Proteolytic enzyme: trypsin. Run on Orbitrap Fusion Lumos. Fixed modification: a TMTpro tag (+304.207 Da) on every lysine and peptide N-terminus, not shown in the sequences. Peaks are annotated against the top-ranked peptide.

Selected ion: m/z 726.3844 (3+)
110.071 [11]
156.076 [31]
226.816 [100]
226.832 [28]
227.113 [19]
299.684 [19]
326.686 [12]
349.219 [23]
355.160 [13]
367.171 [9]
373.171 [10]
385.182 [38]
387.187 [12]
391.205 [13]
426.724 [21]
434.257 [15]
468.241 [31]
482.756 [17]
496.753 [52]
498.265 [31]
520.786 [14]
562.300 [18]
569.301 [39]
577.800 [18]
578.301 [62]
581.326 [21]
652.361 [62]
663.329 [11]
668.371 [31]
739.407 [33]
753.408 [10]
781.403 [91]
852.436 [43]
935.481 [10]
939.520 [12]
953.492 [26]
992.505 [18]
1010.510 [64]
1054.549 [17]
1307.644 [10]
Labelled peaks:
- immonium H, 110.071
- y1, 156.076
- y2, 227.113
- y4-H2O, 367.171
- internal-AEAT, 373.171
- y4, 385.182
- internal-TGID, 387.187
- b1, 434.257
- y5, 498.265
- y6, 569.301
- b2, 581.326
- b3, 652.361
- y7, 668.371
- y8, 739.407
- a4, 753.408
- b4, 781.403
- b5, 852.436
- b6-H2O, 935.481
- y10, 939.520
- b6, 953.492
- b7-H2O, 992.505
- b7, 1010.510
- y11, 1054.549
- b10-H2O, 1307.644
Rank 1: EFAEATGIDSLAVAIGTAH (99%)
Elemental formula: C90[13C]7H154N22[15N]2O32
Monoisotopic mass: 2176.1337 Da
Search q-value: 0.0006
Order taken from the database: S10-L11, G16-T17